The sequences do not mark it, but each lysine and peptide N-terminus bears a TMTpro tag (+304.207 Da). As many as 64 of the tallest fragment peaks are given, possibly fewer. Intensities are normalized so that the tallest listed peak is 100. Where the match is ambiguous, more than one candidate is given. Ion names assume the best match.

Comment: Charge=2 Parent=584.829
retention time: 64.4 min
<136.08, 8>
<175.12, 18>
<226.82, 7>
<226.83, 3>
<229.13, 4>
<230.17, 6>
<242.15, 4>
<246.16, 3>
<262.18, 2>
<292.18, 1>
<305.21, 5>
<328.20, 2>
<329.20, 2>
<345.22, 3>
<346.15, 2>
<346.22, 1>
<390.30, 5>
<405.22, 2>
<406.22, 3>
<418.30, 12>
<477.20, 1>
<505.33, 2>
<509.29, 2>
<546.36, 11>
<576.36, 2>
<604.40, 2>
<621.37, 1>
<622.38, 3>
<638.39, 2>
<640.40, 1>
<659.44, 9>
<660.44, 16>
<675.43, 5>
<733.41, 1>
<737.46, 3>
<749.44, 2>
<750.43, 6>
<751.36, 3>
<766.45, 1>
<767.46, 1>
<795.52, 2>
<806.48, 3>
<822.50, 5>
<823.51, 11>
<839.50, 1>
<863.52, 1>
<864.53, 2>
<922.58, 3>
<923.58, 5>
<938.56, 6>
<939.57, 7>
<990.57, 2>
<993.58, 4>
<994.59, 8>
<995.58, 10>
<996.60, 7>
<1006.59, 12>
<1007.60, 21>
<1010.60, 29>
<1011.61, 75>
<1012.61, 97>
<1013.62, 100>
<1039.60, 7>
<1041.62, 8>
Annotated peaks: 175.12: y(1), 751.36: y(7), 418.30: b(1), 505.33: b(2), 604.40: b(3), 675.43: b(4), 806.48: b(5), 346.15: y(3)-NH3, 477.20: y(4)-NH3, 390.30: a(1), 305.21: intact tag
Assignment: LSVAMMGR
Match probability: 0.90
Other possibilities: none found
Mods: only the fixed ones | Matched intensity: 10% | Precursor neutral mass: 1167.643 Da
Likely interfering peptide: IQLYVAR (2+, m/z 583.86): 246.16: y(2), 345.22: y(3), 546.36: b(2), 621.37: y(5), 659.44: b(3), 822.50: b(4)

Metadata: The proteins had been digested by trypsin. The experiment used Orbitrap Fusion Lumos as its mass spectrometer.